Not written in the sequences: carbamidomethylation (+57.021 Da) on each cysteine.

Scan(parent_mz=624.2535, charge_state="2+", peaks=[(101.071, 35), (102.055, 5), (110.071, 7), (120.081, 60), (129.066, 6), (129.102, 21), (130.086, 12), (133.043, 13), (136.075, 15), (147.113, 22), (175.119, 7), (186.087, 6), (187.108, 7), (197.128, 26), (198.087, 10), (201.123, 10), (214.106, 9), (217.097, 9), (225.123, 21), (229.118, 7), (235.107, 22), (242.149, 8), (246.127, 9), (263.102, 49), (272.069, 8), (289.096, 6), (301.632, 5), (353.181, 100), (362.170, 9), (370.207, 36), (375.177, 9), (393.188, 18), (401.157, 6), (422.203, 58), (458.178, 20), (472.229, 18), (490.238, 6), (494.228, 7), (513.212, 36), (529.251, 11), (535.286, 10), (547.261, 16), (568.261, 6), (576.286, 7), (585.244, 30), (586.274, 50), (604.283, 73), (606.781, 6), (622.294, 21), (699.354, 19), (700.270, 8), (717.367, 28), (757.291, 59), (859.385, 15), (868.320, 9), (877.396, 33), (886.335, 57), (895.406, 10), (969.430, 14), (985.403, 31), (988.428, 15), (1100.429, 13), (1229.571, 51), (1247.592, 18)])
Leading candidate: FDVEGDSYCR
Match confidence: 99%
Modified residues: only the fixed ones
Formula: C52H74N14O20S
Calculated mass: 1246.4925 Da
Precursor error: -0.0 ppm
Bond coverage: 7 of 9
Precursor neutral mass: 1246.492 Da
Labelled peaks: y(1) at 175.12; y(4) at 585.24; y(5) at 700.27; y(6) at 757.29; y(7) at 886.34; y(8) at 985.40; y(9) at 1100.43; b(2) at 263.10; b(3) at 362.17; y(7)-H2O at 868.32; a(2) at 235.11; immonium E at 102.06; immonium F at 120.08; immonium C(cam) at 133.04; immonium Y at 136.08

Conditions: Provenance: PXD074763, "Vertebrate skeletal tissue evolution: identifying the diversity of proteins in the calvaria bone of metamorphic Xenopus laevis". Organism: Xenopus laevis. The study characterises the protein composition of calvaria (frontoparietal) bone from metamorphic Xenopus laevis tadpoles, to compare variation between sister proteins produced by gene duplication. Bone matrix proteins were extracted sequentially with guanidine (E1) and then EDTA (E2) and analysed by shotgun proteomics. The sample: material: calvaria bone (frontoparietal); time: stage NF60 (metamorphic tadpole). Cleaved with trypsin. These spectra were measured on Q Exactive HF-X. The peak lists were processed by MaxQuant, which moves fragments of known charge to their 1+ m/z.